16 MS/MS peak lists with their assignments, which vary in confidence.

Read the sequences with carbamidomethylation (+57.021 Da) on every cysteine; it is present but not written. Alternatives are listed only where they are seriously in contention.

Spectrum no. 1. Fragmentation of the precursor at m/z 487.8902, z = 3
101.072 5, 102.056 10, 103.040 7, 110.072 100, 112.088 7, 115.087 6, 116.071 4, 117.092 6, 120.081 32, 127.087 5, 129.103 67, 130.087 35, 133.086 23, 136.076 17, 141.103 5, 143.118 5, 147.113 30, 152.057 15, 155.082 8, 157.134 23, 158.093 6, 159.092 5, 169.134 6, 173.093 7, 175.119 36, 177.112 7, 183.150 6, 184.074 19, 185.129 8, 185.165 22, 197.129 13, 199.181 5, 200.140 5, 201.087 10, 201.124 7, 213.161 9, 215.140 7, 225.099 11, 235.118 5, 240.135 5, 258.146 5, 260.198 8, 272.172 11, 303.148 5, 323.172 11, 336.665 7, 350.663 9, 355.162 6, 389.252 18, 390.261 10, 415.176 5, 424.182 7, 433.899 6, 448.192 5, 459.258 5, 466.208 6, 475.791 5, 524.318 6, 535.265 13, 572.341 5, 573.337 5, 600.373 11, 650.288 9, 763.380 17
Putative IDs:
  HSAST[Phospho]PHM[Oxidation]LSGLK 75%
  HSAS[Phospho]TPHM[Oxidation]LSGLK 15%
  HS[Phospho]ASTPHM[Oxidation]LSGLK 5%
Positional isomers that this scan does not fully resolve.
Explained peaks under the best match: 110.072 immonium H, 129.103 y1-H2O+, 130.087 y1-NH3+, 147.113 y1+, 225.099 b2+, 240.135 internal LSG-H2O, 258.146 internal LSG, 260.198 y2+, 350.663 b7-H3PO4++, 424.182 b8-H3PO4++, 466.208 b5-H3PO4+, 600.373 y6-CH4SO+

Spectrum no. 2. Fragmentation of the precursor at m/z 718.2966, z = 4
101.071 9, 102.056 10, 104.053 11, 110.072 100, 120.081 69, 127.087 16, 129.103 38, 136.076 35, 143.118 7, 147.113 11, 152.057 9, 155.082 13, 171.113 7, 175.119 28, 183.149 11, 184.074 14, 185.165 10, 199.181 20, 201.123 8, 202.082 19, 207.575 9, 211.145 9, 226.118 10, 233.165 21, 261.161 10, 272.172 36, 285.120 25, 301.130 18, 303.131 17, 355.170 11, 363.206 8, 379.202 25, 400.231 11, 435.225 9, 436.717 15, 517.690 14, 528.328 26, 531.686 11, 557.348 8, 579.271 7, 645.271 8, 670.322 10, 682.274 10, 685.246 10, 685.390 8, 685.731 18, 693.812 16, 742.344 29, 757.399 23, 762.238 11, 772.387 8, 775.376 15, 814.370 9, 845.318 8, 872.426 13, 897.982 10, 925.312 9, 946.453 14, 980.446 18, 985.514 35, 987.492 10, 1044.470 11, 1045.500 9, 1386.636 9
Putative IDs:
  ERS[Phospho]PDDYHYSGPPGSTGDDGGDKQPR 90%
Error: -0.1 ppm
Explained peaks: 101.071 immonium Q, 102.056 a1+, 110.072 immonium H, 127.087 internal GP-CO, 136.076 immonium Y, 155.082 internal GP, 175.119 y1+, 226.118 internal QP, 272.172 y2+, 301.130 internal YH, 303.131 internal GSTG, 355.170 b3-H3PO4+, 379.202 y7++, 400.231 y3+, 436.717 y8++, 528.328 y4+, 531.686 b8-H2O++, 645.271 b11-H3PO4++, 682.274 b6-H3PO4+, 685.246 b11-H2O++, 685.731 b11-NH3++, 693.812 y14++, 742.344 y15++, 757.399 y7+, 762.238 b6-H2O+, 814.370 y17++, 872.426 y8+, 925.312 b7-H2O+, 1044.470 y10+, 1386.636 y14+

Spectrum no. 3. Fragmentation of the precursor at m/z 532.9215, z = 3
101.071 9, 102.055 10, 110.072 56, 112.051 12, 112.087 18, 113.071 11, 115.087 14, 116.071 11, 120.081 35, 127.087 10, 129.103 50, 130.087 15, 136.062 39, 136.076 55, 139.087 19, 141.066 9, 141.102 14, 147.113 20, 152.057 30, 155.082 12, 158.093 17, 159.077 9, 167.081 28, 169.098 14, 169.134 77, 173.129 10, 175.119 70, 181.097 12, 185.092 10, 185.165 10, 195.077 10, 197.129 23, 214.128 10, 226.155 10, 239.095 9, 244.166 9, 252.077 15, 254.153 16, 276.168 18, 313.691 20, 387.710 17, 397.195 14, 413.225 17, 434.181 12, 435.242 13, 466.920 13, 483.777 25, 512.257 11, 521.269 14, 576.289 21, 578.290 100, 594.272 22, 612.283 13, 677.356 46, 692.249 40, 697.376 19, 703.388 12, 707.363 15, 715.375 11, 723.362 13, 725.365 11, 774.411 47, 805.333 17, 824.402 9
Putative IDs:
  NRGS[Phospho]GASLPVGGTSTR 90%
  NRGSGAS[Phospho]LPVGGTSTR 5%
Positional isomers that this scan does not fully resolve.
Error: +0.6 ppm
Explained peaks under the best match: 112.087 immonium R-NH3, 158.093 y1-NH3+, 175.119 y1+, 276.168 y2+, 387.710 y8++, 397.195 b4-H3PO4+, 435.242 y9-H2O++, 521.269 y5+, 578.290 y6+, 612.283 b7-H3PO4+, 677.356 y7+, 692.249 b7-H2O+, 725.365 b8-H3PO4+, 774.411 y8+, 805.333 b8-H2O+

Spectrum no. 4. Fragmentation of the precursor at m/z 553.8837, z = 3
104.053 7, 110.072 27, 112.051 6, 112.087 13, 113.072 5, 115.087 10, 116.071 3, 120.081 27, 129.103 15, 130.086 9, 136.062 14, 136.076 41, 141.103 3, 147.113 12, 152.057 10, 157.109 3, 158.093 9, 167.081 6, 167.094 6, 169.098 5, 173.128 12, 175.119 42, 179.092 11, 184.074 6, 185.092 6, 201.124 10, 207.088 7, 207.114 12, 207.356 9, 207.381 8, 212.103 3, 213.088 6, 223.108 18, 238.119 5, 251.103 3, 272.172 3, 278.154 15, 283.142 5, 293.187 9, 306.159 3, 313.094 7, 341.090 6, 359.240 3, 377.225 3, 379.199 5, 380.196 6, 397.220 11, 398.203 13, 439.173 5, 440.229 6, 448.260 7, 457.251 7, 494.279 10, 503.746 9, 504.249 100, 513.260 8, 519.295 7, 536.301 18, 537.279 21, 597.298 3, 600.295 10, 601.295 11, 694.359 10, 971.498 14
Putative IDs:
  LSSFAS[Phospho]DDS[Phospho]AAAVMK 35%
  LSS[Phospho]FASDDS[Phospho]AAAVMK 25%
  LSS[Phospho]FAS[Phospho]DDSAAAVMK 20%
  something else 20%
Positional isomers that this scan does not fully resolve.
Explained peaks under the best match: 104.053 immonium M, 120.081 immonium F, 129.103 y1-H2O+, 130.086 y1-NH3+, 147.113 y1+, 173.128 a2+, 201.124 b2+, 278.154 y2+, 377.225 y3+, 448.260 y4+, 519.295 y5+

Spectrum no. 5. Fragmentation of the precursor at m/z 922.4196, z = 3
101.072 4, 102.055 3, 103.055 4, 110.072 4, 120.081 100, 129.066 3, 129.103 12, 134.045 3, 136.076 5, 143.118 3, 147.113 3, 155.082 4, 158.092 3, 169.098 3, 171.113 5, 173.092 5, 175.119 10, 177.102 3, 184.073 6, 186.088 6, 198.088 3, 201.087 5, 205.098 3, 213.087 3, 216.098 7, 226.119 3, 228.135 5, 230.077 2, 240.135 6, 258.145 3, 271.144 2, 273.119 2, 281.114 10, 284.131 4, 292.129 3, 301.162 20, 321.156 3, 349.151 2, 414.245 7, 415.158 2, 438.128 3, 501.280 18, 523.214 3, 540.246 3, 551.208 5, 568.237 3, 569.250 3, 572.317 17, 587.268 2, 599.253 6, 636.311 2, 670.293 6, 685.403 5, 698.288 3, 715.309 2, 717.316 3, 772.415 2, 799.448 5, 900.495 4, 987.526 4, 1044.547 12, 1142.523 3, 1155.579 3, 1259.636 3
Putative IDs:
  ANNDGLFGSAIGSGFSQGSTNLASIGS[Phospho]R 90%
Error: -3.0 ppm
Explained peaks: 101.072 immonium Q, 120.081 immonium F, 143.118 internal GL-CO, 158.092 a2+, 171.113 internal GL, 175.119 y1+, 177.102 internal FG-CO, 186.088 b2+, 198.088 internal SQ-H2O, 205.098 internal FG, 216.098 internal SQ, 228.135 internal NL, 230.077 internal ND, 240.135 internal IGS-H2O, 258.145 internal IGS, 273.119 internal SQG, 292.129 internal FGS, 301.162 y3-H3PO4+, 349.151 internal GSGF, 414.245 y4-H3PO4+, 415.158 b4+, 501.280 y5-H3PO4+, 568.237 b6-NH3+, 572.317 y6-H3PO4+, 599.253 y5+, 670.293 y6+, 685.403 y7-H3PO4+, 715.309 b7-NH3+, 799.448 y8-H3PO4+, 900.495 y9-H3PO4+, 987.526 y10-H3PO4+, 1044.547 y11-H3PO4+, 1142.523 y11+, 1259.636 y13-H3PO4+

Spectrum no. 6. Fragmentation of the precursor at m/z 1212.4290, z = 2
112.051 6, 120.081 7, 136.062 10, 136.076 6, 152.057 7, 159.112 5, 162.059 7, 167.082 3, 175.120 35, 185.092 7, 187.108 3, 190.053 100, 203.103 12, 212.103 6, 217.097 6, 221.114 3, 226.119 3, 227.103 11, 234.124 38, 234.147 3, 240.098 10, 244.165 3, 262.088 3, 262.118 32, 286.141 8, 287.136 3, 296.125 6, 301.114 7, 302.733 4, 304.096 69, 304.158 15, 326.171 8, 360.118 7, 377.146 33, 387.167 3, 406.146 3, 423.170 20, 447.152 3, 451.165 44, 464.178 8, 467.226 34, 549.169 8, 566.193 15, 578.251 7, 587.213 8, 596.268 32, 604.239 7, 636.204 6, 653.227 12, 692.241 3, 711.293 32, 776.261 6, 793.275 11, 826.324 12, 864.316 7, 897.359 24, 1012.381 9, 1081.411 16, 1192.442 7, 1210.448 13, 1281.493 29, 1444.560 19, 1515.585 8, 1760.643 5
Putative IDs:
  [Acetyl]-M[Oxidation]NFDSGTAYAES[Phospho]DADDEYER 99%
Error: +0.6 ppm
Explained peaks: 120.081 immonium F, 136.076 immonium Y, 162.059 a1+, 175.120 y1+, 190.053 b1+, 234.124 internal NF-CO, 240.098 b2-CH4SO+, 262.118 internal NF, 287.136 y2-NH3+, 304.096 b2+, 304.158 y2+, 377.146 internal NFD, 387.167 b3-CH4SO+, 423.170 a3+, 451.165 b3+, 464.178 internal NFDS, 467.226 y3+, 549.169 b4-NH3+, 566.193 b4+, 578.251 y4-H2O+, 596.268 y4+, 636.204 b5-NH3+, 653.227 b5+, 692.241 b6-H2O+, 711.293 y5+, 793.275 b7-H2O+, 826.324 y6+, 864.316 b8-H2O+, 897.359 y7+, 1012.381 y8+, 1081.411 y9-H3PO4+, 1210.448 y10-H3PO4+, 1281.493 y11-H3PO4+, 1444.560 y12-H3PO4+, 1515.585 y13-H3PO4+

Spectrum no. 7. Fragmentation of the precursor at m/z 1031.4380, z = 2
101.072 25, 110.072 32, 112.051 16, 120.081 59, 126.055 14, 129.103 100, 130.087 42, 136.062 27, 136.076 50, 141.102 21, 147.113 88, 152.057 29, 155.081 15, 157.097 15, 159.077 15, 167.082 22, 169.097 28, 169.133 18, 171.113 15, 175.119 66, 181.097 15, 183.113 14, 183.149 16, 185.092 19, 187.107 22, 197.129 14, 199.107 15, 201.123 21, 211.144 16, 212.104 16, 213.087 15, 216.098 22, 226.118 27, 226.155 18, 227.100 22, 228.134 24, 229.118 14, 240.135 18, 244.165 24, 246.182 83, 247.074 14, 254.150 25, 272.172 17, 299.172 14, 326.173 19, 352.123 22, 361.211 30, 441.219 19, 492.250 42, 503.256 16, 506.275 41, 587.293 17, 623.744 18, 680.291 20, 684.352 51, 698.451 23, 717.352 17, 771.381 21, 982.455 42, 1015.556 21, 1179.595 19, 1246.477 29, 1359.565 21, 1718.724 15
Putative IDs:
  TSASRVDS[Phospho]DDDDLIMDVK 90%
Error: +0.2 ppm
Explained peaks: 129.103 y1-H2O+, 130.087 y1-NH3+, 147.113 y1+, 246.182 y2+, 361.211 y3+, 492.250 y4+, 503.256 b5+, 623.744 b12-H3PO4++, 680.291 b13-H3PO4++, 717.352 b7+, 982.455 precursor-H3PO4++, 1246.477 b12-H3PO4+, 1359.565 b13-H3PO4+, 1718.724 b16-H3PO4+

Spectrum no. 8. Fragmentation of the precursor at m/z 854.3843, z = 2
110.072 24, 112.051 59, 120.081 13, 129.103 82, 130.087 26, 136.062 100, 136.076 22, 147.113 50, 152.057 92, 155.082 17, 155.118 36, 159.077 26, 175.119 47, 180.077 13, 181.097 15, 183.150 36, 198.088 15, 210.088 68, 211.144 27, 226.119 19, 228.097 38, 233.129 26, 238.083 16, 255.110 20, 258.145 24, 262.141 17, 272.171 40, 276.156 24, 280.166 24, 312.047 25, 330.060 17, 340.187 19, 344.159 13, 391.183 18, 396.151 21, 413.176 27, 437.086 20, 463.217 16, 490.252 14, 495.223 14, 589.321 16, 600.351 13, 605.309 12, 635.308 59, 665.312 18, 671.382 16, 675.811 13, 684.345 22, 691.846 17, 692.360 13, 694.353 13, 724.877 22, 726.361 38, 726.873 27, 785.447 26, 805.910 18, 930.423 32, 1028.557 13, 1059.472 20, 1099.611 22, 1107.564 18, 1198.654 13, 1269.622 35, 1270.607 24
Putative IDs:
  ASS[Phospho]LPIEHQTTSNDK 98%
Error: +1.6 ppm
Explained peaks: 110.072 immonium H, 129.103 y1-H2O+, 130.087 y1-NH3+, 147.113 y1+, 159.077 b2+, 228.097 b3-H3PO4+, 262.141 y2+, 340.187 internal PIE, 463.217 y4+, 605.309 internal PIEHQ, 635.308 y11++, 665.312 y6+, 691.846 y12++, 726.361 y13-H3PO4++, 930.423 y8+, 1059.472 y9+, 1269.622 y11+

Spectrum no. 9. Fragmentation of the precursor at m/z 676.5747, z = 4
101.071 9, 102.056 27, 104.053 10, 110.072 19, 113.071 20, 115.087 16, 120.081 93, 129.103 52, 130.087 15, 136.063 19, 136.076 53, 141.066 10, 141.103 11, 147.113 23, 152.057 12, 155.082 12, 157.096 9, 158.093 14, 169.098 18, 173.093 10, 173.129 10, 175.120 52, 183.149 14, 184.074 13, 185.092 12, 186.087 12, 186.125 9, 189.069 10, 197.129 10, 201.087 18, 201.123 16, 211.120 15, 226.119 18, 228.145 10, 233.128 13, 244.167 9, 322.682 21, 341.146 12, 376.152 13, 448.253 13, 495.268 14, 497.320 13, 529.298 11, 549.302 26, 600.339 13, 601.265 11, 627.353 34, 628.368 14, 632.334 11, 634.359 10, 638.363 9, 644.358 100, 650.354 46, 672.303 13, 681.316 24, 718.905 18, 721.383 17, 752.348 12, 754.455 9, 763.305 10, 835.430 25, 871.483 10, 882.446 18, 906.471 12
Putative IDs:
  S[Phospho]GRASKPSTPATGTFAEAANATTTTAR 50%
  SGRASKPST[Phospho]PATGTFAEAANATTTTAR 15%
  SGRAS[Phospho]KPSTPATGTFAEAANATTTTAR 10%
  SGRASKPS[Phospho]TPATGTFAEAANATTTTAR 5%
  something else 20%
Positional isomers that this scan does not fully resolve.
Explained peaks under the best match: 102.056 immonium E, 120.081 immonium F, 158.093 y1-NH3+, 175.120 y1+, 228.145 y2-H2O+, 448.253 y4+, 549.302 y5+, 632.334 y6-H2O+, 650.354 y6+, 681.316 b14-H2O++, 721.383 y7+, 835.430 y8+, 906.471 y9+

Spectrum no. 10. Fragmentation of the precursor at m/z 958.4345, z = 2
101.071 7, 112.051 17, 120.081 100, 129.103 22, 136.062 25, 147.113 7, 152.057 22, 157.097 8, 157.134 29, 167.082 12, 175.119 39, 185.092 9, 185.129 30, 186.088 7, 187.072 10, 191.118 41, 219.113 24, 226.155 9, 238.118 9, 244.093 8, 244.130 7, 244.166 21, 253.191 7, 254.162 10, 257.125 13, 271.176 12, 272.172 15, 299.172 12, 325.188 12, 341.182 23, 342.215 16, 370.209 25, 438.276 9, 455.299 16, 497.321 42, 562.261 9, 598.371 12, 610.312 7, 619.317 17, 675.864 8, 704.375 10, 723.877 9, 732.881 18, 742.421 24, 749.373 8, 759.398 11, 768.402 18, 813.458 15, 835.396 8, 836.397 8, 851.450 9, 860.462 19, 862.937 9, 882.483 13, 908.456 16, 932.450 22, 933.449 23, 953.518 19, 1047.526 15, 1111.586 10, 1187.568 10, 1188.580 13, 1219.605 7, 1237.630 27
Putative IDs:
  ALAGGLGS[Phospho]GTAS[Phospho]AGSTPRPK 95%
Error: -3.0 ppm
Explained peaks: 129.103 y1-H2O+, 147.113 y1+, 157.134 a2+, 185.129 b2+, 186.088 internal AGG, 226.155 y2-H2O+, 244.166 y2+, 299.172 internal LAGG, 342.215 a5+, 370.209 b5+, 497.321 y4+, 598.371 y5+, 742.421 y7+, 813.458 y8+, 836.397 b19-H3PO4++, 882.483 y9-H3PO4+, 953.518 y10-H3PO4+, 1111.586 y12-H3PO4+

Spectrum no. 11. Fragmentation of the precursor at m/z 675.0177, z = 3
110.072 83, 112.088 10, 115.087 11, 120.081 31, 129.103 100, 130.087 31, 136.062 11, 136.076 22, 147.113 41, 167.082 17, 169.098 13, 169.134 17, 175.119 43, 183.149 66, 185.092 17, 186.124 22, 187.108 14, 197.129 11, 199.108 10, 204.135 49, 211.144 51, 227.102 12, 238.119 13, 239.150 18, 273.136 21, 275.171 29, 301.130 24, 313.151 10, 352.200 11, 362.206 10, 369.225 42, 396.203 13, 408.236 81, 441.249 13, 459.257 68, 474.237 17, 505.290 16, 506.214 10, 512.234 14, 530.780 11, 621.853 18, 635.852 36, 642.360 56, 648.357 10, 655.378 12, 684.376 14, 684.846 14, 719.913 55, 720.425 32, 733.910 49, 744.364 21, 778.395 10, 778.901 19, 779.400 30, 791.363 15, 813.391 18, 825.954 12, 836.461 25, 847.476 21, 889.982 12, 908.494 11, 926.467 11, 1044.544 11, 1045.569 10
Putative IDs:
  RSYS[Phospho]VTDRLPLPVPSAGK 50%
  RS[Phospho]YSVTDRLPLPVPSAGK 35%
  RSYSVT[Phospho]DRLPLPVPSAGK 15%
Positional isomers that this scan does not fully resolve.
Explained peaks under the best match: 112.088 immonium R-NH3, 129.103 y1-H2O+, 130.087 y1-NH3+, 136.076 immonium Y, 147.113 y1+, 186.124 y2-H2O+, 187.108 y2-NH3+, 204.135 y2+, 275.171 y3+, 313.151 internal PSAG, 362.206 y4+, 441.249 y5-H2O+, 459.257 y5+, 474.237 b8-H3PO4++, 530.780 b9-H3PO4++, 635.852 b11-H3PO4++, 642.360 precursor-H3PO4+++, 655.378 y7+, 684.376 b12-H3PO4++, 684.846 b11++, 733.910 b13-H3PO4++, 791.363 b7-H3PO4+, 825.954 b15-H3PO4++, 889.982 b17-H3PO4++

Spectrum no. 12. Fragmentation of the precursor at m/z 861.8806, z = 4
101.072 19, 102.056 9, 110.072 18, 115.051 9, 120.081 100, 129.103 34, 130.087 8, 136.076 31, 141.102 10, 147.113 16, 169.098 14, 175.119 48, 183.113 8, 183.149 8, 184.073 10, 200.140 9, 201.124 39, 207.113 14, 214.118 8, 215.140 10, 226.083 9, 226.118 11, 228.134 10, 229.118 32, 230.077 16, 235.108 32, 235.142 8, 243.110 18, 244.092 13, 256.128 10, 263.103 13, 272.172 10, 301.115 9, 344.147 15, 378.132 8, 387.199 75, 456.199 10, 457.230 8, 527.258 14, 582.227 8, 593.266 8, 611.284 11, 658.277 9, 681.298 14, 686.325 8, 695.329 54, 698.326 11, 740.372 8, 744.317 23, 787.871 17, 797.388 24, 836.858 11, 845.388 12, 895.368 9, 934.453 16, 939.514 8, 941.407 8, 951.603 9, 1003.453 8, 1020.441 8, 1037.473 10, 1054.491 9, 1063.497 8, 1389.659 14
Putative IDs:
  GGQQNNVENLLDIDFDGGAPASAEHGGGVGT[Phospho]PDR 90%
Error: -2.4 ppm
Explained peaks: 101.072 immonium Q, 102.056 immonium E, 110.072 immonium H, 115.051 b2+, 120.081 immonium F, 141.102 internal AP-CO, 169.098 internal AP, 175.119 y1+, 200.140 internal NL-CO, 201.124 internal VE-CO, 214.118 internal NV, 226.083 b3-NH3+, 226.118 internal GAP, 228.134 internal NL, 229.118 internal VE, 230.077 internal DGG, 235.108 internal DF-CO, 243.110 b3+, 244.092 internal EN, 256.128 internal PAS, 263.103 internal DF, 301.115 internal DGGA, 344.147 internal DID, 378.132 internal DFD, 387.199 y3+, 457.230 internal LDID, 527.258 y5-H3PO4+, 582.227 b6-NH3+, 593.266 internal PASAEH, 611.284 y13-H3PO4++, 681.298 b7-NH3+, 695.329 y15-H3PO4++, 698.326 b7+, 740.372 y8-H3PO4+, 744.317 y15++, 787.871 y18-H3PO4++, 797.388 y9-H3PO4+, 836.858 y18++, 845.388 y19-H3PO4++, 895.368 y9+, 934.453 y10-H3PO4+, 941.407 b9+, 1037.473 b10-NH3+, 1054.491 b10+, 1063.497 y11-H3PO4+, 1389.659 y15-H3PO4+

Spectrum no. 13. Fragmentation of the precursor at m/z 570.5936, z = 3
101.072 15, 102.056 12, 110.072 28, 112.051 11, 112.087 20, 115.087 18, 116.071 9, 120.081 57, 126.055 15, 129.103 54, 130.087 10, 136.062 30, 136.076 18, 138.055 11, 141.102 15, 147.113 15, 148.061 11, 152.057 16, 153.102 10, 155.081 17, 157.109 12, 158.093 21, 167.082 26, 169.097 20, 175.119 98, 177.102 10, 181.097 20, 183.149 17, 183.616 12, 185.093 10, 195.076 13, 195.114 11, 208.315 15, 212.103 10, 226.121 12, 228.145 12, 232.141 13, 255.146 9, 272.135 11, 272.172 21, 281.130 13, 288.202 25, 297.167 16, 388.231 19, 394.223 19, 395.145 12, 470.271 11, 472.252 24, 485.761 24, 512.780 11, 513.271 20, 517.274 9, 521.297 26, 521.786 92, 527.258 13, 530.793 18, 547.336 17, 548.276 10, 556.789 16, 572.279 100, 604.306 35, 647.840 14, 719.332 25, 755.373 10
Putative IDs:
  ARS[Phospho]PPPTGFDSEVNR 95%
Error: +1.1 ppm
Explained peaks: 102.056 immonium E, 112.087 immonium R-NH3, 120.081 immonium F, 157.109 y1-H2O+, 158.093 y1-NH3+, 175.119 y1+, 228.145 b2+, 272.135 y2-NH3+, 297.167 b3-H3PO4+, 388.231 y3+, 394.223 b4-H3PO4+, 395.145 b3+, 517.274 y4+, 604.306 y5+, 719.332 y6+

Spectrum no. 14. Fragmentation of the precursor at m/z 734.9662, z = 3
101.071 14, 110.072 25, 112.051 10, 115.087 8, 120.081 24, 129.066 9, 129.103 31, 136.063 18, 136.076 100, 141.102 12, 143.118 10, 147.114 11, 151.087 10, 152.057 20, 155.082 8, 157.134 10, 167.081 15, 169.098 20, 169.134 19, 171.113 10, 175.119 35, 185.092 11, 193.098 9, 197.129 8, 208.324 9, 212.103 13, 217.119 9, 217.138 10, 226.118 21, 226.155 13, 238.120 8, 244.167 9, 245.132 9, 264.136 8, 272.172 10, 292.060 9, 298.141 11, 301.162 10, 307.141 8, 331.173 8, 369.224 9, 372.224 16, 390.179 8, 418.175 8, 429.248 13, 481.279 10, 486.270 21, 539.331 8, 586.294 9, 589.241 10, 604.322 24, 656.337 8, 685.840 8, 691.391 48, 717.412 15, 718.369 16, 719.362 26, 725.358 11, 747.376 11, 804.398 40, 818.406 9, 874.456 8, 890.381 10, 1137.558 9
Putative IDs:
  GGAS[Phospho]YGGGYQNSGYGGGFGGPQK 40%
  GGASYGGGYQNS[Phospho]GYGGGFGGPQK 35%
  GGASYGGGYQNSGY[Phospho]GGGFGGPQK 5%
  GGASYGGGY[Phospho]QNSGYGGGFGGPQK 5%
Positional isomers that this scan does not fully resolve.
Explained peaks under the best match: 101.071 immonium Q, 120.081 immonium F, 129.103 y1-H2O+, 136.076 immonium Y, 147.114 y1+, 212.103 internal GGP, 372.224 y3+, 418.175 b5-H3PO4+, 429.248 y4+, 486.270 y5+, 589.241 b8-H3PO4+, 747.376 y8+, 804.398 y9+

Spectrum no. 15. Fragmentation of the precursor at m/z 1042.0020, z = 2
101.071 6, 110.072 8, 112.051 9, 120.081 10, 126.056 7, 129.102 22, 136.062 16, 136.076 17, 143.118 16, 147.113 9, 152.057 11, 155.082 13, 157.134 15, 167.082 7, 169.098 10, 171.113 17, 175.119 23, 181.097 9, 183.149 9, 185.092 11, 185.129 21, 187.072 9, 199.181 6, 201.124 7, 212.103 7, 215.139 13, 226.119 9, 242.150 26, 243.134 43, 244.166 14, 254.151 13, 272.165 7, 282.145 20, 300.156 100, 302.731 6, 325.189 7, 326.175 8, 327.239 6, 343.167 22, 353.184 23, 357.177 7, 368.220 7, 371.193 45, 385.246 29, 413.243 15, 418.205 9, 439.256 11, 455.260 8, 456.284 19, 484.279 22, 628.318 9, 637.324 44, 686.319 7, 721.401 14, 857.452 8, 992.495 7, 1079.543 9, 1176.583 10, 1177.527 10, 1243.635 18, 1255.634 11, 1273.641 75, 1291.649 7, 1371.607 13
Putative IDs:
  IEGIAIDPPSSSSSLLS[Phospho]SSR 35%
  IEGIAIDPPSSSSSLLSSS[Phospho]R 30%
  IEGIAIDPPSSSSSLLSS[Phospho]SR 25%
Positional isomers that this scan does not fully resolve.
Explained peaks under the best match: 143.118 internal GI-CO, 157.134 internal IA-CO, 167.082 internal PS-H2O, 171.113 internal GI, 175.119 y1+, 185.092 internal PS, 185.129 internal IA, 187.072 internal EG, 201.124 internal SL, 215.139 a2+, 242.150 internal GIA, 243.134 b2+, 272.165 a3+, 282.145 b3-H2O+, 300.156 b3+, 326.175 internal IDP, 371.193 internal EGIA, 385.246 a4+, 413.243 b4+, 418.205 y4-H3PO4+, 456.284 a5+, 484.279 b5+, 637.324 y13-H3PO4++, 686.319 y13++, 992.495 y10-H3PO4+, 1079.543 y11-H3PO4+, 1176.583 y12-H3PO4+, 1177.527 y11+, 1273.641 y13-H3PO4+, 1371.607 y13+

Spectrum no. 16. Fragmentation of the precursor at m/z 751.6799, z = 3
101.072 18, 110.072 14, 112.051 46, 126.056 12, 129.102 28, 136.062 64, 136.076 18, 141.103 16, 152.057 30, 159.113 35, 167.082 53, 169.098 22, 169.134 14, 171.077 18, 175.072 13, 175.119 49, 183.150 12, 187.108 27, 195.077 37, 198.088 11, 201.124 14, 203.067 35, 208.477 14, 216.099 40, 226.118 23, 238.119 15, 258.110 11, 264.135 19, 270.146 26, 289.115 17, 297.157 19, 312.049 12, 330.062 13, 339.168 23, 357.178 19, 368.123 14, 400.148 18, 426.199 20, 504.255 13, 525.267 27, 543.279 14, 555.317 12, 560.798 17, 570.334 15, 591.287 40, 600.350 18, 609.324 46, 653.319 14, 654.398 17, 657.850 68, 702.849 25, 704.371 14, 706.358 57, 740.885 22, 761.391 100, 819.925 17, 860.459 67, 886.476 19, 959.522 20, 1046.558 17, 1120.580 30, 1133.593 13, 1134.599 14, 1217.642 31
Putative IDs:
  SDSQVSAPS[Phospho]PPPHSQAPGGLTR 85%
  something else 15%
Error: -2.0 ppm
Explained peaks: 101.072 immonium Q, 110.072 immonium H, 175.072 a2+, 175.119 y1+, 203.067 b2+, 226.118 internal APG, 297.157 internal QAP, 400.148 b4-H2O+, 560.798 y11++, 600.350 y6+, 609.324 y12++, 657.850 y13++, 740.885 y15-H3PO4++, 819.925 y17-H3PO4++, 886.476 y9+, 1120.580 y11+, 1217.642 y12+

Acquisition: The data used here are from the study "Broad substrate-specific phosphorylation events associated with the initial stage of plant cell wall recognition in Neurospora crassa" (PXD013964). Sample from Neurospora crassa. Proteolysis: trypsin. Tandem mass spectra were obtained on Q Exactive.